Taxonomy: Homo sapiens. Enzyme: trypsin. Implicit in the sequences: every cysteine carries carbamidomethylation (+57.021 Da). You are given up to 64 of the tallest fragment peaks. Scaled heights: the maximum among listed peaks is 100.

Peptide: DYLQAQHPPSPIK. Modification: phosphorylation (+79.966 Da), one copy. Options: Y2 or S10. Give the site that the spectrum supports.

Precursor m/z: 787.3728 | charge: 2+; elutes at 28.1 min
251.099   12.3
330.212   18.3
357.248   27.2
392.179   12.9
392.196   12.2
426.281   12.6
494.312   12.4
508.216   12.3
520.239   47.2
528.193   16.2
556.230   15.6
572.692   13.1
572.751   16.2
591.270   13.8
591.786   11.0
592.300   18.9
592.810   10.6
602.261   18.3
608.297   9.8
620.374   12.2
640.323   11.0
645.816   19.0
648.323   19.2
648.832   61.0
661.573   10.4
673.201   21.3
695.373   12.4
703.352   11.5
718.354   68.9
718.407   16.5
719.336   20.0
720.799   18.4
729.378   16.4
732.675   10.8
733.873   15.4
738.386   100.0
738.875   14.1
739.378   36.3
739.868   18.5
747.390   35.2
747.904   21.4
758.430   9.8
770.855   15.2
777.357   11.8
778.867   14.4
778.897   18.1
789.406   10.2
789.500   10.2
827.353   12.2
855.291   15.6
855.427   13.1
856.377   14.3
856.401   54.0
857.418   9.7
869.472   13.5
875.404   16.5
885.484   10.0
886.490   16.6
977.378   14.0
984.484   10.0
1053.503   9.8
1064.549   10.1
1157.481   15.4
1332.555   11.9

The position is S10, as in DYLQAQHPPS[+79.9663]PIK. Placement on S10 fits b4 at 520.239, y6 at 718.354 and b7 at 856.401; placement on Y2 does not.

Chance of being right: 99%
Fragment matches: 251.099 a2 | 357.248 y3 | 392.179 b3 | 520.239 b4 | 591.270 b5 | 591.786 y10(2+) | 620.374 y6-H3PO4 | 648.323 y11(2+) | 718.354 y6 | 719.336 b6 | 738.386 parent-H3PO4(2+) | 778.867 parent-NH3(2+) | 855.427 y7 | 856.401 b7 | 885.484 y8-H3PO4